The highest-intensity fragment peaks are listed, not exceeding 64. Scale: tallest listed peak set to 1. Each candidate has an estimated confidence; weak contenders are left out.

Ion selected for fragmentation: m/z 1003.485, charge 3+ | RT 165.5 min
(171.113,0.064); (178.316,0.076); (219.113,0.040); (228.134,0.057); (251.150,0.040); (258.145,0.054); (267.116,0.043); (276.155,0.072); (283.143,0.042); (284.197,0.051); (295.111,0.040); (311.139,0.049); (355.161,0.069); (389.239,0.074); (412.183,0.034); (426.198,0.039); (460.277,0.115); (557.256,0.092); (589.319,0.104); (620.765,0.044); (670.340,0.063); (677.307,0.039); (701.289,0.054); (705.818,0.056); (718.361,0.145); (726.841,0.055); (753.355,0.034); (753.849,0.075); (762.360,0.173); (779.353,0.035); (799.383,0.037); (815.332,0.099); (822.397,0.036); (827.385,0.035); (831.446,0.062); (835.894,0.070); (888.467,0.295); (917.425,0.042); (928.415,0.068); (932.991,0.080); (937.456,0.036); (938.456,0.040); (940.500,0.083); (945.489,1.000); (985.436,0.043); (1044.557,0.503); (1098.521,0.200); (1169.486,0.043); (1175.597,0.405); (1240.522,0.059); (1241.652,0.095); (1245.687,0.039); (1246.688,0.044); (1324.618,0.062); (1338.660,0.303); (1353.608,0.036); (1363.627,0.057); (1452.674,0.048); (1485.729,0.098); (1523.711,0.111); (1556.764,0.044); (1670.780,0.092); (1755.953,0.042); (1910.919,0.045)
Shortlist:
1. GILNGDYDHLPEQAFYMVGGIEEAIEK (almost certain)
PTMs: none | Elemental formula: C135H202N32O44S | Theoretical neutral mass: 3007.4273 Da | Bond coverage: 18 of 26 | Residues whose order the peaks leave open: G1-I2, N4-H9, P11-E12, E26-K27
What each peak is: 945.49 y9; 1044.56 y10; 1175.60 y11; 1338.66 y12; 888.47 y8; 1098.52 b10; 762.36 b14²⁺; 718.36 y6; 460.28 y4; 1523.71 b14; 589.32 y5; 1485.73 y13; 1670.78 b15; 753.85 b14-NH3²⁺; 389.24 y3; 276.16 y2; 835.89 b15²⁺; 355.16 int PEQ; 171.11 b2; 1324.62 b12; 831.45 y7; 228.13 int LN; 726.84 b13²⁺; 258.15 y2-H2O; 284.20 b3; 311.14 int FY; 1452.67 b13; 1910.92 y17; 1556.76 y14; 267.12 int YM-CO; 985.44 b9; 917.43 b16²⁺; 283.14 int FY-CO; 219.11 int AF; 251.15 int HL; 295.11 int YM; 426.20 int PEQA; 827.39 b15-NH3²⁺; 753.36 b14-H2O²⁺

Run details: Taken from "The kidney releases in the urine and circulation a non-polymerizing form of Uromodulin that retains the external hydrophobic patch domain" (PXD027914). Recorded for this sample: organism: Homo sapiens; method: Orbitrap Fusion Lumos, trypsin digest, EThcD. The sample was digested using trypsin. For these spectra the fragmentation method was HCD.